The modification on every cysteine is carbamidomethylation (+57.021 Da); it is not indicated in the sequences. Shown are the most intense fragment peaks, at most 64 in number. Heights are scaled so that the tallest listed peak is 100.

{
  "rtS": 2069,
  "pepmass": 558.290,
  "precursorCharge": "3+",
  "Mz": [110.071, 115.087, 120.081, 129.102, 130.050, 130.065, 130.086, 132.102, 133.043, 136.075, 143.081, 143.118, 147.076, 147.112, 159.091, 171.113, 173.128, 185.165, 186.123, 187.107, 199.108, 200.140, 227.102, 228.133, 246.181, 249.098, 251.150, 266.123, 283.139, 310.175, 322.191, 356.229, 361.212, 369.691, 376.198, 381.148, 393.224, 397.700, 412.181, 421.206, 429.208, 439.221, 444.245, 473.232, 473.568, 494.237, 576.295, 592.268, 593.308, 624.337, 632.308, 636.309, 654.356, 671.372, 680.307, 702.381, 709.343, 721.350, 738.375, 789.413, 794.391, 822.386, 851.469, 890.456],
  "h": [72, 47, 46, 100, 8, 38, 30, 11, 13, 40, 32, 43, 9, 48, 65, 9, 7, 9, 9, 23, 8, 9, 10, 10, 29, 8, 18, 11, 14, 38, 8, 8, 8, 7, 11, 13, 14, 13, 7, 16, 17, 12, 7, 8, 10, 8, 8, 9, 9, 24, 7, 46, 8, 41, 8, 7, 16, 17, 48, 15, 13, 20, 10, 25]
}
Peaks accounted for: 110.071 is imm(H); 115.087 is a1; 129.102 is y1-H2O; 130.086 is y1-NH3; 136.075 is imm(Y); 143.081 is b1; 147.076 is y2-NH3^2+; 147.112 is y1; 159.091 is imm(W); 186.123 is internal GK; 200.140 is internal LN-CO; 228.133 is internal LN; 251.150 is internal LH; 266.123 is internal HQ; 310.175 is y2; 369.691 is y6^2+; 381.148 is internal HQD; 393.224 is b3; 421.206 is y3-H2O; 429.208 is internal NGKE; 439.221 is y3; 473.232 is y11^3+; 473.568 is y11^3+ 13C; 494.237 is internal LHQD; 624.337 is y5; 632.308 is y10-NH3^2+; 636.309 is b5; 709.343 is y11^2+; 721.350 is y6-NH3; 738.375 is y6; 794.391 is a6; 822.386 is b6; 851.469 is y7
Best candidate: (carb)-VLHQDWLNGKEYK (prob. 90%)
Formula: C76H113N21O22
Calculated mass: 1671.8369 Da
Bonds covered: 10 of 12
Order not fixed by the main ion series: Q4-D5, G9-K10

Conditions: In terms of species, the sample is from Homo sapiens. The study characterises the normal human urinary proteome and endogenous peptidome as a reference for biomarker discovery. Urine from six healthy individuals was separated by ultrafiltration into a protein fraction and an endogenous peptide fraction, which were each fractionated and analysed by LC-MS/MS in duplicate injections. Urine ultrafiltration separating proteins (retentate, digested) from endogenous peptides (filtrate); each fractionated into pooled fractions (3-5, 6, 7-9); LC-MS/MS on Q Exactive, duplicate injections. The peptide ions were fragmented by HCD.